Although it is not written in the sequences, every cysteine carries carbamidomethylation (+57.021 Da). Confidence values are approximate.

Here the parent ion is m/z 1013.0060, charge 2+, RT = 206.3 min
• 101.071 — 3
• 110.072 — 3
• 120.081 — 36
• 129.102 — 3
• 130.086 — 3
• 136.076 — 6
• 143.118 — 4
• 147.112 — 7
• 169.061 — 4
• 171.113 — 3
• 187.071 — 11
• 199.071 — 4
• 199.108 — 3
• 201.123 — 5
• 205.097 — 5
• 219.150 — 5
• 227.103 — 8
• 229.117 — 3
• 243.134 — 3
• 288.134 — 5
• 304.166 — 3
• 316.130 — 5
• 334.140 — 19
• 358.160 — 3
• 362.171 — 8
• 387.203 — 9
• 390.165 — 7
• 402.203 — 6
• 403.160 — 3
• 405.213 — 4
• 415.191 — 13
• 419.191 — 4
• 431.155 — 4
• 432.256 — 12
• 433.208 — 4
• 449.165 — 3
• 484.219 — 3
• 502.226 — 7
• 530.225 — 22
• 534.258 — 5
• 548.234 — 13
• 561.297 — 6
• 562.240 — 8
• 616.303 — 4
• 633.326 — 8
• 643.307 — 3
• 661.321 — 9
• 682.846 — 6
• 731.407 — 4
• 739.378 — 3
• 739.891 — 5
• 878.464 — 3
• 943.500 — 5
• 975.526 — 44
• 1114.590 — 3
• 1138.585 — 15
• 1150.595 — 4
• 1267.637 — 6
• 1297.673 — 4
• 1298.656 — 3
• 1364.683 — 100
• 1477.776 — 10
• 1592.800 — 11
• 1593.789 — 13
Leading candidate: EGFVDLPEYPFGLESRVA, near certain
Modified residues: none | Molecular formula: C94H137N21O29 | Theoretical neutral mass: 2023.9891 Da | Error: +4.1 ppm | Share of listed intensity explained: 79% | Bond coverage: 12 of 17 | Protein: S-methylmethionine--homocysteine S-methyltransferase BHMT2 (BHMT2, Q9H2M3) | Species: Homo sapiens | Precursor neutral mass: 2023.997 Da | Order not shown by the fragments: E1-G2, G12-L13, S15-A18
Matched peaks: y12+ at 1364.683 | y9+ at 975.526 | F immonium at 120.081 | b5-H2O+ at 530.225 | b3+ at 334.140 | y10+ at 1138.585 | b5+ at 548.234 | b4-H2O+ at 415.191 | y14+ M+1 at 1593.789 | y4+ at 432.256 | y14+ at 1592.800 | b2+ at 187.071 | y13+ at 1477.776 | b6+ at 661.321 | int(PE) at 227.103 | int(FVD) at 362.171 | a6+ at 633.326 | int(PEY) at 390.165 | y5+ at 561.297 | y12++ at 682.846 | Y immonium at 136.076 | y11+ at 1267.637 | b3-H2O+ at 316.130 | int(DL-CO) at 201.123 | int(GF) at 205.097 | y7+ at 731.407 | int(GFVD) at 419.191 | b4+ at 433.208 | b2-H2O+ at 169.061 | a4+ at 405.213 | y2-H2O+ at 171.113 | int(LE) at 243.134 | int(GFV) at 304.166 | b6-H2O+ at 643.307 | int(DL) at 229.117 | int(PE-CO) at 199.108 | y13++ at 739.378 | y8+ at 878.464

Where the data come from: Taxon: Homo sapiens. Conditions of this sample: method: Q Exactive, LC-MS/MS. How were the ions fragmented? By HCD.